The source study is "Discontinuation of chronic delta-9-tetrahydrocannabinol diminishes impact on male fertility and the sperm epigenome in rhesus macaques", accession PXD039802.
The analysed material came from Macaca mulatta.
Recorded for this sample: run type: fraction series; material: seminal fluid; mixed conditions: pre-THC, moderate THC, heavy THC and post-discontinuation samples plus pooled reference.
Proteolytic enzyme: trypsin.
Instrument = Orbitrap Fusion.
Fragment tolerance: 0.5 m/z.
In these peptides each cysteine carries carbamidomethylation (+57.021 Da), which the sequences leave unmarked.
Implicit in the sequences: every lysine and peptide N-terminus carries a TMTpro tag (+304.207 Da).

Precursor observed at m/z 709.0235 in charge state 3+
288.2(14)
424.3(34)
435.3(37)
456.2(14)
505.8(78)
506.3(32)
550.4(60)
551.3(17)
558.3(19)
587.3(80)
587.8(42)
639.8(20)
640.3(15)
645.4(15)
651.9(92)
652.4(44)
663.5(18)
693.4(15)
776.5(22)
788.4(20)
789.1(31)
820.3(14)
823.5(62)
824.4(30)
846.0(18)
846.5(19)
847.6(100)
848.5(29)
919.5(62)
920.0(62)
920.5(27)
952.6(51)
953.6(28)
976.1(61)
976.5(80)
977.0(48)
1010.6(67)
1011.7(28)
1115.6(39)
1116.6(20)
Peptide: EAGTLAYYEICDFLR, probability 99%
Chemical formula: C90[13C]7H146N20[15N]2O29S
Theoretical neutral mass: 2124.0522 Da
Error: -1.7 ppm
Intensity explained: 70%
Bonds covered: 10 of 14
Precursor neutral mass: 2124.049 Da
Order taken from the database: E1-T4, I10-C11
Marked peaks:
288.2,y2
435.3,y3
550.4,y4
823.5,y6
952.6,y7
1115.6,y8
558.3,y8^2
639.8,y9^2
663.5,b4
776.5,b5
847.6,b6
1010.6,b7
505.8,b7^2
587.3,b8^2
651.9,b9^2
788.4,b11^2
846.0,b12^2
919.5,b13^2
976.1,b14^2
693.4,y5-NH3
645.4,b4-H2O
551.3,y4+i
824.4,y6+i
848.5,b6+i
953.6,y7+i
1011.7,b7+i
1116.6,y8+i